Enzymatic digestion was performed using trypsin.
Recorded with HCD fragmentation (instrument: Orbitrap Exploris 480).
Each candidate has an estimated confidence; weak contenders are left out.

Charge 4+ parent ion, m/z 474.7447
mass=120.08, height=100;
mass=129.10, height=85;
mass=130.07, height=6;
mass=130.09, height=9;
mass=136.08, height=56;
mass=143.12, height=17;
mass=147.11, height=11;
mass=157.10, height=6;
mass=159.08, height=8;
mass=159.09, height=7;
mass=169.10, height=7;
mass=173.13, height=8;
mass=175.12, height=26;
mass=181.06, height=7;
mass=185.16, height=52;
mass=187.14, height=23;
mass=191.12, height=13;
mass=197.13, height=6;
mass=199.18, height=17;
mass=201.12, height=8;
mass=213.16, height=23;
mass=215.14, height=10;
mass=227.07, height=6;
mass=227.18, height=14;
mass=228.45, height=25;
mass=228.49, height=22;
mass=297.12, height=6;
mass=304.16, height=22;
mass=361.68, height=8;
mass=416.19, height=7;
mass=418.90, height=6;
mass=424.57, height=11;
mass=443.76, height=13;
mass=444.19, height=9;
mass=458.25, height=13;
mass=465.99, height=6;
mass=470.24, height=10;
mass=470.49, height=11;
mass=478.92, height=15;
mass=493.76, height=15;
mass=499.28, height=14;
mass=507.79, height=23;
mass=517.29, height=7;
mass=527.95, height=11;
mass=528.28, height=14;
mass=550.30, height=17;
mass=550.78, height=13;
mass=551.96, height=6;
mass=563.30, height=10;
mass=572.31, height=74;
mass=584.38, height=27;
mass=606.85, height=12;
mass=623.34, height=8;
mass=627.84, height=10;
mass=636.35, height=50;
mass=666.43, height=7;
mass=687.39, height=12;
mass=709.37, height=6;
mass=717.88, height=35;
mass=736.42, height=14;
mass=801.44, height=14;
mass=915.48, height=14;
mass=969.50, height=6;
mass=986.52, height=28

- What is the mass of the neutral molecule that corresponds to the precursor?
  Mass (neutral) 1894.950 Da, computed as (m/z − 1.00728) × 4.

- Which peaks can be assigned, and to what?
  175.12: y(1) +R, 304.16: y(2) +E, 443.76: y(7)^2, 507.79: y(8)^2 +Q, 572.31: y(9)^2 +E, 636.35: y(10)^2 +K, 424.57: y(10)^3, 717.88: y(11)^2 +Y, 478.92: y(11)^3, 527.95: y(12)^3 +F, 528.28: y(4)-H2O, 499.28: y(8)-NH3^2, 563.30: y(9)-H2O^2, 627.84: y(10)-NH3^2, 709.37: y(11)-NH3^2, 227.07: b(2)-NH3, 297.12: b(3)-H2O, 444.19: b(4)-H2O, 470.24: precursor-H2O^4, 470.49: precursor-NH3^4, 120.08: immonium F, 136.08: immonium Y

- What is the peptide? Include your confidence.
    QDAFYKEQLARLEER (confidence 99%)
Probable second peptide in the scan: LVILANNCPALRK (3+, m/z 475.62): 147.11: y(1), 213.16: b(2), 584.38: y(5), 687.39: y(6), 801.44: y(7), 915.48: y(8), 986.52: y(9)